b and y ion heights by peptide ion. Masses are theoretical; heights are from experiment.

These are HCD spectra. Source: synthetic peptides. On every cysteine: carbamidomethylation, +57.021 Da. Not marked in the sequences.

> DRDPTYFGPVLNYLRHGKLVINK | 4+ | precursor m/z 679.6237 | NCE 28
mass_to_charge = 147.113 ab = 100 ion = y1 | mass_to_charge = 261.156 ab = 90 ion = y2 | mass_to_charge = 374.240 ab = 70 ion = y3 | mass_to_charge = 386.258 ab = 30 ion = y7^2+ | mass_to_charge = 387.162 ab = 80 ion = b3 |
mass_to_charge = 448.201 ab = 120 ion = b7^2+ | mass_to_charge = 476.712 ab = 250 ion = b8^2+ | mass_to_charge = 523.319 ab = 50 ion = y13^3+ | mass_to_charge = 525.238 ab = 90 ion = b9^2+ | mass_to_charge = 574.772 ab = 60 ion = b10^2+ |
mass_to_charge = 585.263 ab = 490 ion = b5 | mass_to_charge = 588.693 ab = 880 ion = y15^3+ | mass_to_charge = 607.700 ab = 680 ion = y16^3+ | mass_to_charge = 656.723 ab = 500 ion = y17^3+ | mass_to_charge = 670.912 ab = 110 ion = y11^2+ |
mass_to_charge = 710.701 ab = 50 ion = b18^3+ | mass_to_charge = 727.933 ab = 380 ion = y12^2+ | mass_to_charge = 748.326 ab = 980 ion = b6 | mass_to_charge = 784.475 ab = 510 ion = y13^2+ | mass_to_charge = 834.009 ab = 190 ion = y14^2+ |
mass_to_charge = 857.127 ab = 80 ion = b22^3+ | mass_to_charge = 882.536 ab = 920 ion = y15^2+ | mass_to_charge = 895.394 ab = 330 ion = b7 | mass_to_charge = 911.047 ab = 1000 ion = y16^2+ | mass_to_charge = 952.416 ab = 480 ion = b8 |
mass_to_charge = 984.581 ab = 260 ion = y17^2+ | mass_to_charge = 1148.537 ab = 40 ion = b10

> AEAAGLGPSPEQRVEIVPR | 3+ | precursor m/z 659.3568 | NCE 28
mass_to_charge = 201.087 ab = 130 ion = b2 | mass_to_charge = 272.124 ab = 150 ion = b3 | mass_to_charge = 343.161 ab = 40 ion = b4 | mass_to_charge = 400.183 ab = 40 ion = b5 | mass_to_charge = 484.324 ab = 20 ion = y4 |
mass_to_charge = 498.801 ab = 30 ion = y8^2+ | mass_to_charge = 513.267 ab = 40 ion = b6 | mass_to_charge = 570.288 ab = 20 ion = b7 | mass_to_charge = 611.849 ab = 50 ion = y10^2+ | mass_to_charge = 655.365 ab = 20 ion = y11^2+ |
mass_to_charge = 703.891 ab = 510 ion = y12^2+ | mass_to_charge = 732.402 ab = 1000 ion = y13^2+ | mass_to_charge = 788.944 ab = 150 ion = y14^2+ | mass_to_charge = 817.455 ab = 470 ion = y15^2+ | mass_to_charge = 852.973 ab = 190 ion = y16^2+ |
mass_to_charge = 888.492 ab = 170 ion = y17^2+

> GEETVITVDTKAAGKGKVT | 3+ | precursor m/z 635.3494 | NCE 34
mass_to_charge = 120.066 ab = 150 ion = y1 | mass_to_charge = 187.071 ab = 1000 ion = b2 | mass_to_charge = 219.134 ab = 70 ion = y2 | mass_to_charge = 316.114 ab = 220 ion = b3 | mass_to_charge = 347.229 ab = 40 ion = y3 |
mass_to_charge = 404.250 ab = 100 ion = y4 | mass_to_charge = 417.162 ab = 170 ion = b4 | mass_to_charge = 430.272 ab = 50 ion = y9^2+ | mass_to_charge = 480.795 ab = 170 ion = y10^2+ | mass_to_charge = 538.309 ab = 140 ion = y11^2+ |
mass_to_charge = 587.843 ab = 240 ion = y12^2+ | mass_to_charge = 589.367 ab = 120 ion = y6 | mass_to_charge = 638.367 ab = 670 ion = y13^2+ | mass_to_charge = 660.404 ab = 140 ion = y7 | mass_to_charge = 694.909 ab = 790 ion = y14^2+ |
mass_to_charge = 731.441 ab = 280 ion = y8 | mass_to_charge = 744.443 ab = 230 ion = y15^2+ | mass_to_charge = 779.410 ab = 50 ion = b16^2+ | mass_to_charge = 794.967 ab = 180 ion = y16^2+ | mass_to_charge = 960.584 ab = 160 ion = y10 |
mass_to_charge = 1075.611 ab = 220 ion = y11 | mass_to_charge = 1174.679 ab = 120 ion = y12 | mass_to_charge = 1275.727 ab = 150 ion = y13 | mass_to_charge = 1388.811 ab = 50 ion = y14